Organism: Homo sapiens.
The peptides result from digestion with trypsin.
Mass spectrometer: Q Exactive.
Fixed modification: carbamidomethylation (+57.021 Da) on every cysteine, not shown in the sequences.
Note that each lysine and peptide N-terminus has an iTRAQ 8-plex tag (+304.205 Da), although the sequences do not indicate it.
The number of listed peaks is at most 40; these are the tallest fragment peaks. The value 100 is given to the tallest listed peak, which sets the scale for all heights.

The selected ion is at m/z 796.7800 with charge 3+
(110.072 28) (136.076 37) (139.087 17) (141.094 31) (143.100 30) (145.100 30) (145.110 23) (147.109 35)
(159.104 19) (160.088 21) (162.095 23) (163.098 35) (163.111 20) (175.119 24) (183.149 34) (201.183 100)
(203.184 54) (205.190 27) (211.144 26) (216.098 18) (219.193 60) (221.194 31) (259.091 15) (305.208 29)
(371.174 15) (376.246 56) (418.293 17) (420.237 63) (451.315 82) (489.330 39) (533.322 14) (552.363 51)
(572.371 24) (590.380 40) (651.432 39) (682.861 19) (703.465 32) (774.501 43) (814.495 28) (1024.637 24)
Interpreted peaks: 451.315 [y1], 376.246 [b1], 552.363 [y2], 774.501 [b5], 590.380 [b3], 651.432 [y3], 489.330 [b2], 136.076 [Imm-Y], 703.465 [b4], 814.495 [y4], 1024.637 [y6], 572.371 [b3-H2O], 371.174 [internal-CPL]
Top hit: AITIASQTNCPLYVTK - almost certain, 99%
Mods: only the fixed ones; Molecular formula: C92[13C]14H178N26[15N]2O31S; Matched intensity: 38%; Cleavages seen: 10 of 15; Order taken from the database: S6-C10, P11-L12